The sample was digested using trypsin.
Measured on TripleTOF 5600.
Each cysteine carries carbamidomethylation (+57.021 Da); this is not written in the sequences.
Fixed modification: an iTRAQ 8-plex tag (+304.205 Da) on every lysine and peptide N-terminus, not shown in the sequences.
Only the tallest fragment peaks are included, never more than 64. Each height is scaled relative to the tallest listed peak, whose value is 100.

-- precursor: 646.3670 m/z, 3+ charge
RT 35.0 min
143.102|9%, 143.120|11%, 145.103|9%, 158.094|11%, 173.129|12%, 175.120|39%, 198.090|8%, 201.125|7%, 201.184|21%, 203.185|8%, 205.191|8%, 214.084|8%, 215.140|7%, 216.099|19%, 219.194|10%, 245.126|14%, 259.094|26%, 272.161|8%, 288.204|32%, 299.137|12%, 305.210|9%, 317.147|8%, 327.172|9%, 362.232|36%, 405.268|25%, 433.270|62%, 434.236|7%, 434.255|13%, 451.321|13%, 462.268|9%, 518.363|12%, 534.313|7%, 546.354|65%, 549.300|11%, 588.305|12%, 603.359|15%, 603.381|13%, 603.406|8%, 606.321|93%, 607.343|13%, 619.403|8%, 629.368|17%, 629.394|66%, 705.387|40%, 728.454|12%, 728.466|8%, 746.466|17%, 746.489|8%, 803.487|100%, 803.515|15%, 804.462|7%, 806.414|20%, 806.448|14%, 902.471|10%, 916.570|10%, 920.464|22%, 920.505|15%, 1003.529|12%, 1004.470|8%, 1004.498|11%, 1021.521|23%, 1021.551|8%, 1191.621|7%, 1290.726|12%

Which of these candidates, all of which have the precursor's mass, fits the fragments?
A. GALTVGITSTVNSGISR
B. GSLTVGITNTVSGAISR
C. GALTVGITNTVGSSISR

The peptide is GALTVGITNTVGSSISR (C). In terms of matched b and y ions, the counts are 11 for A, 2 for B and 16 for C.

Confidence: 0.99
Peak annotations: b6 803.487, y6 606.321, b4-H2O 629.394, b3 546.354, b2 433.270, y7 705.387, y1 175.120, b1 362.232, a2 405.268, y10 1021.521, y9 920.464, internal-TN 216.099, b5 746.466, y2-NH3 245.126, y8 806.448, internal-TNT-H2O 299.137, y10-H2O 1003.529, internal-TV-CO 173.129, a3 518.363, y13 1290.726, y6-H2O 588.305, y5 549.300, y10-NH3 1004.498, y1-NH3 158.094, b7 916.570, y9-H2O 902.471, y4 462.268, cleaved tag 305.210, internal-TNT 317.147, b5-H2O 728.466, internal-GIT 272.161, y12 1191.621, internal-TV 201.125, internal-LT 215.140